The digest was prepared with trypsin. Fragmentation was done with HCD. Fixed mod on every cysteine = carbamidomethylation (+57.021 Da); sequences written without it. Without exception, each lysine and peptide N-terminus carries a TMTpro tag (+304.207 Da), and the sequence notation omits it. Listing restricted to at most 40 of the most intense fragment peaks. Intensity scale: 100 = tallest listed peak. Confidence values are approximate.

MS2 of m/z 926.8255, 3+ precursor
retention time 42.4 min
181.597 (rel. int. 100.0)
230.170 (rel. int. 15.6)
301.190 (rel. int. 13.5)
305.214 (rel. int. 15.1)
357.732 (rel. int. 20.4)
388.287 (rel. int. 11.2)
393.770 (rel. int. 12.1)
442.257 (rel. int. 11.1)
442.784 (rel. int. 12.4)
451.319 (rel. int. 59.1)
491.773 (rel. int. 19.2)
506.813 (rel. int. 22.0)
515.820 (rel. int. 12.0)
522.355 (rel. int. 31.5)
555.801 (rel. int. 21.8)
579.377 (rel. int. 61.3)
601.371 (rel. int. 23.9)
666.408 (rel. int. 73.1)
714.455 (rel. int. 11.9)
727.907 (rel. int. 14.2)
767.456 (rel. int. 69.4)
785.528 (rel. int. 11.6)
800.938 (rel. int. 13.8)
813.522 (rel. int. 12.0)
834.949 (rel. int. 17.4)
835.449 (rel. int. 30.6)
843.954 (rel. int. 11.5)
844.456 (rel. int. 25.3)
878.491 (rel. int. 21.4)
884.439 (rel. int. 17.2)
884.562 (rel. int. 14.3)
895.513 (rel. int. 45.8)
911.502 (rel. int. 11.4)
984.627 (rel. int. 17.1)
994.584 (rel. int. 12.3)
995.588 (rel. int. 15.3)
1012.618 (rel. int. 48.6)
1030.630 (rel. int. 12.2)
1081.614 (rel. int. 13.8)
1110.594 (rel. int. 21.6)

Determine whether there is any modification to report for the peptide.
Yes, the following: phosphorylation on S3.

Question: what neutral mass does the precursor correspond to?
Multiplying (m/z − 1.00728) by 3 gives a neutral mass of 2777.455 Da.

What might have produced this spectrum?
RAS[+79.9663]LVAQPSTSSQSVQTSGAK (near certain, 99%)

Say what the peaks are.
| m/z | ion |
|---|---|
| 301.19 | b3-H3PO4++ |
| 305.21 | tag ion |
| 357.73 | b4-H3PO4++ |
| 442.78 | b6-H3PO4++ |
| 451.32 | y1+ |
| 491.77 | b6++ |
| 506.81 | b7-H3PO4++ |
| 522.36 | y2+ |
| 555.80 | b7++ |
| 579.38 | y3+ |
| 601.37 | b3-H3PO4+ |
| 666.41 | y4+ |
| 714.46 | b4-H3PO4+ |
| 767.46 | y5+ |
| 813.52 | b5-H3PO4+ |
| 843.95 | b14-H3PO4++ |
| 878.49 | y6-NH3+ |
| 884.56 | b6-H3PO4+ |
| 895.51 | y6+ |
| 911.50 | b5+ |
| 994.58 | y7+ |
| 995.59 | y7+ isotope |
| 1012.62 | b7-H3PO4+ |
| 1081.61 | y8+ |
| 1110.59 | b7+ |

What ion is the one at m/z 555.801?
m/z 555.801 is assigned as b7++, that is, the first 7 residues (RASLVAQ), charge 2+.